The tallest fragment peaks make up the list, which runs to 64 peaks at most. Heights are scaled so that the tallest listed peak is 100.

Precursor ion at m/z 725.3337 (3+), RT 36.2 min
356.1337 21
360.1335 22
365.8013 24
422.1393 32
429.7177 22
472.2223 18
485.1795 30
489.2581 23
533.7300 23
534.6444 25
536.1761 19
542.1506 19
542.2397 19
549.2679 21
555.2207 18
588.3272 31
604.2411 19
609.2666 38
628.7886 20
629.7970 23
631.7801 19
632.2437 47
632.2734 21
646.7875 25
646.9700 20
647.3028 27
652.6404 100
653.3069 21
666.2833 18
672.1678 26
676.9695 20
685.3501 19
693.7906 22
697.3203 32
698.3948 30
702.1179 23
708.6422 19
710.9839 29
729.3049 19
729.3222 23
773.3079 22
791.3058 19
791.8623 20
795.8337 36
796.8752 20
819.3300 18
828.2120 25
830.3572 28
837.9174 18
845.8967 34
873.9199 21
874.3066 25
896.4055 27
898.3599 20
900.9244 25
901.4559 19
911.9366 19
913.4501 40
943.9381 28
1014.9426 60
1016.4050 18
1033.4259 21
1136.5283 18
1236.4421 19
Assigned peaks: 489.2581: y4+, 588.3272: y5+, 913.4501: y8+, 628.7886: y11++, 652.6404: y17+++, 356.1337: b3+, 485.1795: b4+, 632.2437: b5+, 360.1335: b6++, 1033.4259: b9+, 896.4055: y8-NH3+, 900.9244: y16-H2O++, 1016.4050: b9-NH3+
ID: SMHEFSAKDIDGHMVNLDK - 0.90
PTMs: none
Elemental formula: C92H144N26O31S2
Calculated monoisotopic mass: 2172.9932 Da
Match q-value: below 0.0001
Neutral mass: 2172.979 Da
Order not shown by the fragments: S1-M2, A7-K8, I10-D11, G12-M14, N16-K19

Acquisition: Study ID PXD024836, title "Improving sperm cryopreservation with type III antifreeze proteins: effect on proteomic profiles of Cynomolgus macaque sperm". Conditions of this sample: organism: Macaca fascicularis; material: sperm. The sample was digested using trypsin. For these measurements the instrument was timsTOF Pro.